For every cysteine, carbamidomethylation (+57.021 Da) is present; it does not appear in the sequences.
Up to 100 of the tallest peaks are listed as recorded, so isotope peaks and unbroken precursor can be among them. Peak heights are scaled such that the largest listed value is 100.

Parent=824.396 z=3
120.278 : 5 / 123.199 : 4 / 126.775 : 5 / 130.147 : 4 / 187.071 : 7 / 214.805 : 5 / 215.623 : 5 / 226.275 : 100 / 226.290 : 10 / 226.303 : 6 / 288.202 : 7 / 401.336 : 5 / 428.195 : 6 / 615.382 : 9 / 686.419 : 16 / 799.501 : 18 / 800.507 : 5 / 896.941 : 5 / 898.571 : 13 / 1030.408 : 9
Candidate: APAGMSADDVDANGDGEVLAVLDLR, probability 0.90
Chemical formula: C102H167N29O40S | Backbone bonds with an ion: 7 of 24 | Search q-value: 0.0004 | Protein's organism: Chlamydomonas reinhardtii | Neutral mass: 2470.166 Da | Residues the ladder does not order: A1-M5, S6-D11, A12-E17, V21-D23, L24-R25
Fragment matches: 799.50 is y7 | 686.42 is y6 | 898.57 is y8 | 615.38 is y5 | 1030.41 is b11 | 288.20 is y2 | 428.20 is b5 | 800.51 is y7 isotope

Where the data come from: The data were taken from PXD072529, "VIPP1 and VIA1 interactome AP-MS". Species listed for the study: Synechocystis sp. PCC 6803 and Chlamydomonas reinhardtii. The sample: extract: co-immunoprecipitation eluate, in-gel trypsin digest. Cleaved with trypsin. MS/MS fragmentation: HCD.